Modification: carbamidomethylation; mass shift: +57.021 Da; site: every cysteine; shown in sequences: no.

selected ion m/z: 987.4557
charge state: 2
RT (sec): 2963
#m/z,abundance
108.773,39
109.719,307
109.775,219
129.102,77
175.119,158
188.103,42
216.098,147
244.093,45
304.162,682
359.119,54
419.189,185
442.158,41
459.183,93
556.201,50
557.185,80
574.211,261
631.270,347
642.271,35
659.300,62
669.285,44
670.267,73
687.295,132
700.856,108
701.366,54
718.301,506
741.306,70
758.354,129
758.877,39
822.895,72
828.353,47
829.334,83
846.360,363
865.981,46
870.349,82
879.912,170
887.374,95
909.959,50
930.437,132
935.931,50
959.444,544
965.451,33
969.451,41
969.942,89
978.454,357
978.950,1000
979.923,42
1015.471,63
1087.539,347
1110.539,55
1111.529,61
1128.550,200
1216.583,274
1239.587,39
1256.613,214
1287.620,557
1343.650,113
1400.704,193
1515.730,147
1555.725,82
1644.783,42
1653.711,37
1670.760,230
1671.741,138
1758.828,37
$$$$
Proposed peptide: NTNEDIAEKLQSPDDER
Probability correct: 99%
Mods: none
Formula: C79H128N24O35
Precursor mass error: -0.3 ppm
Bonds covered: 15 of 16
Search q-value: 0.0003
Cleavage: one end was not made by the enzyme
Residues whose order the peaks leave open: P13-D14
Identified fragments: 978.950 (precursor-17^2+), 304.162 (y2), 1287.620 (y11), 959.444 (y8), 718.301 (y6), 846.360 (y7), 978.454 (precursor-18^2+), 631.270 (y5), 1087.539 (y9), 1216.583 (y10), 574.211 (b5), 1670.760 (b15), 1256.613 (b11), 1128.550 (b10), 1400.704 (y12), 419.189 (y3), 879.912 (y15^2+), 175.119 (y1), 216.098 (b2), 1515.730 (y13), 687.295 (b6), 930.437 (y16^2+), 1343.650 (b12), 700.856 (y12^2+), 887.374 (b8), 459.183 (b4), 829.334 (y7-17), 870.349 (b8-17), 1555.725 (b14), 557.185 (b5-17), 670.267 (b6-17), 822.895 (y14^2+), 741.306 (b7-17), 1015.471 (b9), 659.300 (a6), 1111.529 (b10-17), 1110.539 (b10-18), 359.119 (internal-NED), 556.201 (b5-18), 828.353 (y7-18), 244.093 (internal-NE), 669.285 (b6-18), 1644.783 (y14), 188.103 (a2), 442.158 (b4-17), 1239.587 (b11-17), 1758.828 (y15)

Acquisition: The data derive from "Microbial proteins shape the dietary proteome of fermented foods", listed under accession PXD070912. Metaproteomic survey of 17 fermented foods, each analysed in triplicate, to measure how much microbial protein contributes to the food proteome. This subset holds three tempeh runs. Recorded for this sample: material: tempeh; extract: SDS lysate, S-Trap tryptic peptides. The digestion used trypsin. Measured on Orbitrap Exploris 480 (HCD).